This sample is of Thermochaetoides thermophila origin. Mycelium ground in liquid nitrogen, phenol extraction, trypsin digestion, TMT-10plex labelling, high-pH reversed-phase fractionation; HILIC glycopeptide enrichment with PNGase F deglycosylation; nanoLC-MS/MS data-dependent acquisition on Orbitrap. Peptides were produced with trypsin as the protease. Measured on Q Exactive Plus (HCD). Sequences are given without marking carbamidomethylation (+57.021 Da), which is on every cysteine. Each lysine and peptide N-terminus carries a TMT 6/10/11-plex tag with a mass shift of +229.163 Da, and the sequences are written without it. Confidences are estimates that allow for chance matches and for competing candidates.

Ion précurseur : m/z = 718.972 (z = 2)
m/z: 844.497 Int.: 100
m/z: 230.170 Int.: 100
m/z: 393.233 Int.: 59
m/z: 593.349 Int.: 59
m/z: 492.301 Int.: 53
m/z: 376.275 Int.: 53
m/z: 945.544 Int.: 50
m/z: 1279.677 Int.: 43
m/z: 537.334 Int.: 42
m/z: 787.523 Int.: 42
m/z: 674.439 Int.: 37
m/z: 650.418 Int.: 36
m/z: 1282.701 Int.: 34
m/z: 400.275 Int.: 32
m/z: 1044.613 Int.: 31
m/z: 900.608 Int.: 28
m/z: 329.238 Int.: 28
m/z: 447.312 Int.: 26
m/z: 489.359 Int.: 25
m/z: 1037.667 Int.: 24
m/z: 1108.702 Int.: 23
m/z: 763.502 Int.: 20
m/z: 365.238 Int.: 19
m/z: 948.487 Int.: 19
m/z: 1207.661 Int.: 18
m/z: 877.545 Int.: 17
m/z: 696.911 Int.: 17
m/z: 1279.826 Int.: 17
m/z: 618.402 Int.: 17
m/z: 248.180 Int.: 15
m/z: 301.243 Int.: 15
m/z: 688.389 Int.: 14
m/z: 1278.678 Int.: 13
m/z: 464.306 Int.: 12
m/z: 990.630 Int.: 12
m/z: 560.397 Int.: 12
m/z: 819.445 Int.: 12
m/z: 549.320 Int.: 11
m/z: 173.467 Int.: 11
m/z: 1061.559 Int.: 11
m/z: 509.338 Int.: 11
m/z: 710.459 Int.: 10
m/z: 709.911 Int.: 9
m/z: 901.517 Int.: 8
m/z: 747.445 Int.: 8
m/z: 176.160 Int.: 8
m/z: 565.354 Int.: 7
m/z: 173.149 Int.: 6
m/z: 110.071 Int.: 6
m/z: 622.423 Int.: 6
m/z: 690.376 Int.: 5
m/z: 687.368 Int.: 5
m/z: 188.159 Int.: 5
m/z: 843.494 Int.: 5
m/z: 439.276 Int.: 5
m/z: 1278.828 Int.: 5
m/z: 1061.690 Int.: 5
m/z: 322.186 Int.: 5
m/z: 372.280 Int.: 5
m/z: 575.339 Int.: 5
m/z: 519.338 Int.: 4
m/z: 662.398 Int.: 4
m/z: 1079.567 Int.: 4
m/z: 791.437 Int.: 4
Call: VAHLINIAK [confident, 99%]
Modified residues: only the fixed ones
Calculated mass: 1435.9281 Da
Cleavages seen: 8 of 8
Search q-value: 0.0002
Protein: Acetolactate synthase (CTHT_0031330, G0S4K5)
Protein positions: 297-305
Protein's organism: Chaetomium thermophilum
Observed mass: 1435.929 Da
Peaks accounted for: imm. H = 110.071; intact tag = 230.170; a1 = 301.243; int AHL = 322.186; b1 = 329.238; a2 = 372.280; y1 = 376.275; b2 = 400.275; b6++ = 439.276; y2 = 447.312; a3 = 509.338; y7++ = 519.338; b3 = 537.334; y3 = 560.397; a4 = 622.423; b4 = 650.418; y4 = 674.439; prec-NH3++ = 710.459; b5 = 763.502; y5 = 787.523; b6 = 877.545; y6 = 900.608; b7 = 990.630; y7 = 1037.667; y8 = 1108.702
Another precursor seems to contribute: YVTPEELK (2+, m/z 718.92): y2 = 489.359; b2 = 492.301; b3 = 593.349; y3 = 618.402; y4 = 747.445; b5 = 819.445; y5 = 844.497; y6 = 945.544; b6 = 948.487; y7 = 1044.613